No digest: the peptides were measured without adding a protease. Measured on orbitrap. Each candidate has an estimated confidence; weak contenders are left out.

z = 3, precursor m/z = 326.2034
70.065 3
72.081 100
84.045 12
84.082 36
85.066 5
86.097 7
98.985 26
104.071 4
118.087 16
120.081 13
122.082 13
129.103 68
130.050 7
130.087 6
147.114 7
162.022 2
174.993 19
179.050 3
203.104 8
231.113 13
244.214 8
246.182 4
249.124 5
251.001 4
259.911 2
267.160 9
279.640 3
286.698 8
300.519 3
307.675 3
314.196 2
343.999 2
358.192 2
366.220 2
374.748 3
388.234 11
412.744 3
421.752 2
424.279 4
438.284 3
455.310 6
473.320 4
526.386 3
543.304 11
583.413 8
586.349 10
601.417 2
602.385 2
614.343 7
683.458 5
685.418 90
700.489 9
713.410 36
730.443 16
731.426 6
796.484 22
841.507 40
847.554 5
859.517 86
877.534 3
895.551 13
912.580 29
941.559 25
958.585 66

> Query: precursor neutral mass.
975.588 Da, where the mass equals 3 times (m/z − 1.00728).

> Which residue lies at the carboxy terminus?
Valine, symbol V.

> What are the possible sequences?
{"EFKRAVKV": "99%"}

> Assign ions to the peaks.
ion	m/z
y1	118.087
y2	246.182
y5²⁺	286.698
y6	700.489
y7	847.554
y7²⁺	424.279
b6	731.426
b7	859.517
y6-NH3	683.458
b4-H2O	543.304
b5-H2O	614.343
b5-H2O²⁺	307.675
b6-H2O	713.410
b7-H2O	841.507
b7-NH3²⁺	421.752
a2	249.124
internal KRAV	455.310
imm(V)	72.081
imm(E-H2O)	84.045
imm(K-NH3)	84.082
imm(F)	120.081

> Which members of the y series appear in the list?
y1, y2, y5, y6 and y7.

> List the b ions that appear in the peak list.
b6 and b7.

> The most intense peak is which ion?
The annotation at m/z 72.081 is imm(V), which stands for the immonium ion of valine.

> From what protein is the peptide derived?
Calcium uptake protein 2, mitochondrial (MICU2, Q8IYU8), residues 349 to 356.